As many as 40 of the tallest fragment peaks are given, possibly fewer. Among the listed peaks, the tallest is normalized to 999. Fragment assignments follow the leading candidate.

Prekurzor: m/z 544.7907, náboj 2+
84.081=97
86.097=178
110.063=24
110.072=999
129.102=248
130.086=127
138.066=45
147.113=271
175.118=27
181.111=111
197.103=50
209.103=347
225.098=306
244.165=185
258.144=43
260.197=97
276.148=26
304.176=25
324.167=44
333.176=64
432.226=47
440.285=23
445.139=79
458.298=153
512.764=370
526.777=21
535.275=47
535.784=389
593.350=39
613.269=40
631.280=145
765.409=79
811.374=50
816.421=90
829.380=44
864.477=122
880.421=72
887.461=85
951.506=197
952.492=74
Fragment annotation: y1 +K at 147.113 | y2 +L at 260.197 | y4 +PT at 458.298 | y7 +SGY at 765.409 | y8 +V at 864.477 | y9 +S at 951.506 | b2 +HS at 225.098 | b3 +V at 324.167 | b6 +SGY at 631.280 | b8 +PT at 829.380 | y1-H2O at 129.102 | y1-NH3 at 130.086 | y4-H2O at 440.285 | b6-H2O at 613.269 | b8-H2O at 811.374 | a2 at 197.103 | parent-H2O++ at 535.784 | immonium K-NH3 at 84.081 | immonium L/I at 86.097 | immonium H at 110.072
Possible peptides:
1. HSVSGYPTLK, probability 99%
Modifications: none
Monoisotopic mass: 1087.5662 Da
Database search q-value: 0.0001

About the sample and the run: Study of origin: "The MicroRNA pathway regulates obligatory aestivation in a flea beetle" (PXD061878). This one is from Psylliodes chrysocephalus. Sample details: material: whole body, adult females (pool of 4). Proteolytic enzyme: trypsin. The instrument in this experiment was Q Exactive; ions were fragmented by HCD.